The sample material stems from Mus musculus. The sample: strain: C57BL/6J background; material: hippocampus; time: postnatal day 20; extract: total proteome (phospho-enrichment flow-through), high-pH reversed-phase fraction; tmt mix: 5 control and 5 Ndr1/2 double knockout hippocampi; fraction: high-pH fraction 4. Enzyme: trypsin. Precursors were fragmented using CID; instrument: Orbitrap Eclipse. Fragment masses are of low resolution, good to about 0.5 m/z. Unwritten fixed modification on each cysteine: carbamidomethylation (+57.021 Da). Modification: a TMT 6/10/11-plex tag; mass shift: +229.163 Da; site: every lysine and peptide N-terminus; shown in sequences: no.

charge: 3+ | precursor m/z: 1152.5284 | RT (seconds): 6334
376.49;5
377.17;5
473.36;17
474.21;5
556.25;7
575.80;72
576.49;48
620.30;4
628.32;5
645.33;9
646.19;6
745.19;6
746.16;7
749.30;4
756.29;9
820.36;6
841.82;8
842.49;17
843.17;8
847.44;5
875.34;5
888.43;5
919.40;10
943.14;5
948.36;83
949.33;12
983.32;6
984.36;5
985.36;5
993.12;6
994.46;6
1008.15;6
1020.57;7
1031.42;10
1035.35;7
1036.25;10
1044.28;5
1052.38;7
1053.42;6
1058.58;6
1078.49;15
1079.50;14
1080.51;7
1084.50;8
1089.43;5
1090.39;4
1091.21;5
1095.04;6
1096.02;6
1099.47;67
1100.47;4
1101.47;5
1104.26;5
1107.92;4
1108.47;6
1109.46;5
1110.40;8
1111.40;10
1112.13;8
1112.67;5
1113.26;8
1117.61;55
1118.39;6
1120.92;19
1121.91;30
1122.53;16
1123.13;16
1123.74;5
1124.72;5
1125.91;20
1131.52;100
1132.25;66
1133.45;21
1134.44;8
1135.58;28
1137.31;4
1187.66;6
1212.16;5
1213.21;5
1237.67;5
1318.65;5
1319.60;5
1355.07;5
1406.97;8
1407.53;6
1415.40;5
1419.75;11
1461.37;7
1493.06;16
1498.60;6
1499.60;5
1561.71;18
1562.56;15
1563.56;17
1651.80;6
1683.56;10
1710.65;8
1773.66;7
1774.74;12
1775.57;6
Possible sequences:
1. GSRDFGWDPCFQPDGYEQTYAEM(ox)PK (confidence 0.99)
PTMs: oxidation on M23
Molecular formula: C148[13C]8H221N35[15N]2O48S2
Share of listed intensity explained: 22%
Bond coverage: 10 of 24
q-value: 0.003
Source protein: Inosine triphosphate pyrophosphatase (Itpa, Q9D892)
Residues: 145-169
Species: Mus musculus
Measured neutral mass: 3454.563 Da
Order not shown by the fragments: G1-D4, F5-D8, P9-C10, F11-Q12, P13-D14, G15-Q18, T19-Y20, P24-K25
Assigned peaks: 473.36 = y2 +PK; 620.30 = y3 +M(ox); 749.30 = y4 +E; 820.36 = y5 +A; 1084.50 = y7 +TY; 1561.71 = y11; 645.33 = b4; 575.80 = b8++; 1407.53 = b10 +PC; 841.82 = b12++ +FQ; 948.36 = b14++ +PD; 1318.65 = b20++; 628.32 = b4-NH3; 1122.53 = b17++ or a8; 474.21 = y2 isotope; 1562.56 = y11 isotope